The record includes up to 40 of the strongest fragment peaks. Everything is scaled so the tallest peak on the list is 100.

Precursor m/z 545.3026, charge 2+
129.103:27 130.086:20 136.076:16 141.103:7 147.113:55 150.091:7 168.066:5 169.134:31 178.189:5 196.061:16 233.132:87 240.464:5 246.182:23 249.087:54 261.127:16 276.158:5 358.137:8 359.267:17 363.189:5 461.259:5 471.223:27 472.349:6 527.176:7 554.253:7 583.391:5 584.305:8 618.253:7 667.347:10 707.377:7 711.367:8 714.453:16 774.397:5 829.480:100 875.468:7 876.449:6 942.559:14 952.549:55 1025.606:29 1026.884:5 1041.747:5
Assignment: M(+15.99)IDNQIIVK (confidence 0.99)
Elemental formula: C47H84N12O15S; Error: +0.6 ppm; Intensity explained: 58%; Bonds covered: 7 of 8; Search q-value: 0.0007
Ions assigned: 129.10 is y(1)-18; 130.09 is y(1)-17; 147.11 is y(1); 233.13 is a(2); 246.18 is y(2); 261.13 is b(2); 358.14 is int. DNQ; 359.27 is y(3); 471.22 is int. IDNQ; 472.35 is y(4); 618.25 is b(5); 667.35 is b(6)-64; 714.45 is y(6); 829.48 is y(7); 942.56 is y(8)

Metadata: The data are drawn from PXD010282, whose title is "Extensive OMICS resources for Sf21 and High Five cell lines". The study's record names Spodoptera frugiperda and Trichoplusia ni. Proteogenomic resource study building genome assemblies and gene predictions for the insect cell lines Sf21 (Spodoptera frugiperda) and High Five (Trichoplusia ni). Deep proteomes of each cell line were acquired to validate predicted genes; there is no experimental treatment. Conditions of this sample: strain: High Five; material: cells; extract: tryptic peptides, high pH reversed-phase prefractionated; method: MaxQuant Andromeda peak list, HCD FTMS. The proteins were cleaved with trypsin. Fragments with a clear isotope pattern were recalculated as singly charged ions.